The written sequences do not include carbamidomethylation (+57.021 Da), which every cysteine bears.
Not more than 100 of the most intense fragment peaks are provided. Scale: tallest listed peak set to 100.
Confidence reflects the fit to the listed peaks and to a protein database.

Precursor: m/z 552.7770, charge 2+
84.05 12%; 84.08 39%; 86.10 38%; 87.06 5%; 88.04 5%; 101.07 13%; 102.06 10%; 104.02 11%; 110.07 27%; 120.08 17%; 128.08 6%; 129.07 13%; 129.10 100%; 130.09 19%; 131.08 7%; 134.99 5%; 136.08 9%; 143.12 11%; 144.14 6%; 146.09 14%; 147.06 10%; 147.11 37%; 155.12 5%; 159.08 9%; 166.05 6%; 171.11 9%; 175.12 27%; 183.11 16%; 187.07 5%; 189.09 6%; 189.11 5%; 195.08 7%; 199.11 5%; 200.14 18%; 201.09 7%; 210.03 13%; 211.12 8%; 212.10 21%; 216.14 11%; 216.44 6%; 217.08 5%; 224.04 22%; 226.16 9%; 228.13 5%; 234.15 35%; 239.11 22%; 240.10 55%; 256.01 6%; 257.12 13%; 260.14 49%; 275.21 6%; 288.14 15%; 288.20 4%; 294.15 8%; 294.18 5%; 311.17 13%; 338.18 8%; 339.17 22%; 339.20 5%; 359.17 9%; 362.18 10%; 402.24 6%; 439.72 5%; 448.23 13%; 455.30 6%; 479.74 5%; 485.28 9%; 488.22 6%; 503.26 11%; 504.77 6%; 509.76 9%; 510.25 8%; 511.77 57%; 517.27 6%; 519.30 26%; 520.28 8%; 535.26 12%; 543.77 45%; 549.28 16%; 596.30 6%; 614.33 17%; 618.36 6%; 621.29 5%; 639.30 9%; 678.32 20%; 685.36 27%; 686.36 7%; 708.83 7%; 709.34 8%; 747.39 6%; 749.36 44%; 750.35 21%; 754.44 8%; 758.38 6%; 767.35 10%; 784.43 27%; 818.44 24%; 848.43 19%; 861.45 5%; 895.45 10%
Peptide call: QQVAEM[+15.9949]NLR, very high
PTMs: oxidation on M6
Theoretical neutral mass: 1103.5393 Da
Precursor error: +0.1 ppm
Bond coverage: 7 of 8
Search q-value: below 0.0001
Source protein: Eukaryotic translation initiation factor 3 subunit B (EIF3b, D7FKV7)
Organism: Ectocarpus siliculosus
Neutral mass: 1103.539 Da
Stretches of unproven order: none
Labelled peaks: 84.05 = Imm-E-H2O | 86.10 = Imm-L/I | 87.06 = Imm-N | 101.07 = a1 | 102.06 = Imm-E | 175.12 = y1 | 239.11 = b2-H2O | 240.10 = b2-NH3 | 257.12 = b2 | 288.20 = y2 | 338.18 = b3-H2O | 339.17 = b3-NH3 | 402.24 = y3 | 479.74 = y8-H2O++ | 485.28 = y4-CH4SO | 543.77 = precursor-H2O++ | 549.28 = y4 | 614.33 = y5-CH4SO | 678.32 = y5 | 685.36 = y6-CH4SO | 749.36 = y6 | 784.43 = y7-CH4SO | 848.43 = y7

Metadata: The sample was taken from Ectocarpus siliculosus. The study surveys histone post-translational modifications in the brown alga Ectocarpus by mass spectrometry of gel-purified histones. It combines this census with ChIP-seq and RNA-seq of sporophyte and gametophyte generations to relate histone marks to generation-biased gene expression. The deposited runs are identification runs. Sample details: strain: Ec32; material: histones from isolated nuclei; extract: acid-extracted histones, SDS-PAGE gel band, protease digest. Cleaved with trypsin. Spectra were acquired by HCD fragmentation; the instrument was Q Exactive HF-X.